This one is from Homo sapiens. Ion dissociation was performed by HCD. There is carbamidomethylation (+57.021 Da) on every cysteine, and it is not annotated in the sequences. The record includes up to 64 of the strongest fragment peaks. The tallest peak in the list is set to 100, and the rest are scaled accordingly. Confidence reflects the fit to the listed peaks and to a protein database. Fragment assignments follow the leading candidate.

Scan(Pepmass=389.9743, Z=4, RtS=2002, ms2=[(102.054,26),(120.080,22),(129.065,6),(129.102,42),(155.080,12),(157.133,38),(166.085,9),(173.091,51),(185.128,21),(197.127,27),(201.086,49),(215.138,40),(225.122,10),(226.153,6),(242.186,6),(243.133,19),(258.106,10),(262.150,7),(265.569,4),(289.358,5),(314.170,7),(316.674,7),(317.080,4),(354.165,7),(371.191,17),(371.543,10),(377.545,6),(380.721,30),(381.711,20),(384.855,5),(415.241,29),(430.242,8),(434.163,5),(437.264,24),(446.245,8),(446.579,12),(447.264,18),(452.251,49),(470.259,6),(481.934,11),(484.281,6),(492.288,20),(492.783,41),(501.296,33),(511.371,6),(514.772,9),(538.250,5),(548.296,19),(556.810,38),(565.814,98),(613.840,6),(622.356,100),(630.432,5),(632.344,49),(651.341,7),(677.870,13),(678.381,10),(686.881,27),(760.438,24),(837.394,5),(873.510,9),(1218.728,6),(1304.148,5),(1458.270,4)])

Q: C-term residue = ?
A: Arginine [R].

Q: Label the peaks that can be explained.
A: 622.36 [y11²⁺], 565.81 [y10²⁺], 173.09 [int(AE-CO)], 632.34 [y6], 201.09 [int(AE)], 492.78 [y9-NH3²⁺], 215.14 [int(EL-CO)], 157.13 [a2], 556.81 [y10-H2O²⁺], 501.30 [y9²⁺], 380.72 [y7²⁺], 415.24 [y11³⁺], 686.88 [y12²⁺], 102.05 [imm E], 760.44 [y7], 437.26 [y8²⁺], 185.13 [b2], 492.29 [y9-H2O²⁺], 243.13 [int(EL)], 447.26 [y4], 371.19 [int(LEQ)], 677.87 [y12-H2O²⁺], 481.93 [y13³⁺], 258.11 [int(EQ)], 225.12 [int(EL-H2O)], 873.51 [y8], 430.24 [y4-NH3], 262.15 [y2], 314.17 [b3], 316.67 [y6²⁺], 242.19 [int(LK)], 377.55 [y10³⁺], 613.84 [y11-NH3²⁺]

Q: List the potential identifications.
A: LAELEQLKGQGKSR
Confidence in the match: 99%

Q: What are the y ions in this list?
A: y2, y4, y6, y7, y8, y9, y10, y11, y12 and y13.

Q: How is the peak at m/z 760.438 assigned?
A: The signal at m/z 760.438 corresponds to y7, namely the last 7 residues (KGQGKSR), charge 1+.